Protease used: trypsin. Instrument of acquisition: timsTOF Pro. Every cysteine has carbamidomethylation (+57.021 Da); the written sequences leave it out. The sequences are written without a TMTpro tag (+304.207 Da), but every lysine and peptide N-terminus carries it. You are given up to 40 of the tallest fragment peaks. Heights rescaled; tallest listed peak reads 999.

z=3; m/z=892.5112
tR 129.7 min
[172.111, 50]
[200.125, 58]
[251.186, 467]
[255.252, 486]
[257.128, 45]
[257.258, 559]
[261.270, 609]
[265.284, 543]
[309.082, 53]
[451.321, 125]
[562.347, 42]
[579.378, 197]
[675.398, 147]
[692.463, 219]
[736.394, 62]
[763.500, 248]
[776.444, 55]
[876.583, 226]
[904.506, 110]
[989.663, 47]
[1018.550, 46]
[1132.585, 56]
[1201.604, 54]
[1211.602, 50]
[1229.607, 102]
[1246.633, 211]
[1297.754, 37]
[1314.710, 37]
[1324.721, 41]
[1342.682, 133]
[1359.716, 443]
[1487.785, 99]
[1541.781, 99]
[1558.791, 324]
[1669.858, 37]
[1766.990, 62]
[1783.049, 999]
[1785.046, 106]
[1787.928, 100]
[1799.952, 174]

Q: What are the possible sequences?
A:
1) QLETQNNNLQAQILALQK	very high, 99%

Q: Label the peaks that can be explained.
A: y1 (451.32); y2 (579.38); y3 (692.46); y4 (763.50); y5 (876.58); y6 (989.66); b3 (675.40); b4 (776.44); b5 (904.51); b6 (1018.55); b7 (1132.59); b8 (1246.63); b9 (1359.72); b10 (1487.79); b13 (1799.95); y2-NH3 (562.35); b8-NH3 (1229.61); b9-NH3 (1342.68); b11-NH3 (1541.78); b12-NH3 (1669.86)